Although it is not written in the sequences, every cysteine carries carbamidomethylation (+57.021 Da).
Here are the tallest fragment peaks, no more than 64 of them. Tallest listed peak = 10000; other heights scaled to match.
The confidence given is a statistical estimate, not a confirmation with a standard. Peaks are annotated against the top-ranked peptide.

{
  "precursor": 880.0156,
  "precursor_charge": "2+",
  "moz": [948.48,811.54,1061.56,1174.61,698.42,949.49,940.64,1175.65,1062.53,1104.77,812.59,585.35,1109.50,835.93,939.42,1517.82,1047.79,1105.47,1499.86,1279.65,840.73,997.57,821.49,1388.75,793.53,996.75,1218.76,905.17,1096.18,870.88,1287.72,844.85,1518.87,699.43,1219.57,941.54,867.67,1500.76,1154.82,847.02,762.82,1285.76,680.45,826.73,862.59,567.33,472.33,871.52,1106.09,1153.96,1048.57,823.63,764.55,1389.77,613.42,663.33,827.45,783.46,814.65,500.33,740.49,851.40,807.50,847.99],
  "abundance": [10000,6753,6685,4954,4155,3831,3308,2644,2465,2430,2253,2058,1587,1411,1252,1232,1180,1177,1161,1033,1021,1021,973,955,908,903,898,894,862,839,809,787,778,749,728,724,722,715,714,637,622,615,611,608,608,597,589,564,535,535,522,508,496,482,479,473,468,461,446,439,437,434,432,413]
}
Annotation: {"851.40": "y7", "948.48": "y8 +P", "1061.56": "y9 +L", "1174.61": "y10 +I", "1287.72": "y11 +L", "1388.75": "y12 +T", "1517.82": "y13 +E", "823.63": "y14^2 +K", "472.33": "b4", "585.35": "b5 +L", "698.42": "b6 +I", "811.54": "b7 +L", "1285.76": "b11", "1499.86": "b13 +VD", "567.33": "b5-H2O", "680.45": "b6-H2O", "793.53": "b7-H2O", "783.46": "a7", "870.88": "p-H2O^2", "699.43": "b6 iso1", "812.59": "b7 iso1", "949.49": "y8 iso1", "1062.53": "y9 iso1", "1175.65": "y10 iso1", "1389.77": "y12 iso1", "1518.87": "y13 iso1"}
Possible sequences:
1. IKETLILPYVDVDLK, almost certain
Theoretical neutral mass: 1758.0179 Da
Precursor error: -0.7 ppm
Matched intensity: 64%
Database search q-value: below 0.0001
Measured neutral mass: 1758.017 Da
Stretches of unproven order: Y9-D11, V12-D13, L14-K15

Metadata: The sample was obtained from Magallana gigas. Sample conditions: material: gill mitochondria; extract: phosphoprotein-enriched mitochondrial proteins. The protease used was trypsin. Fragment tolerance: 0.5 m/z.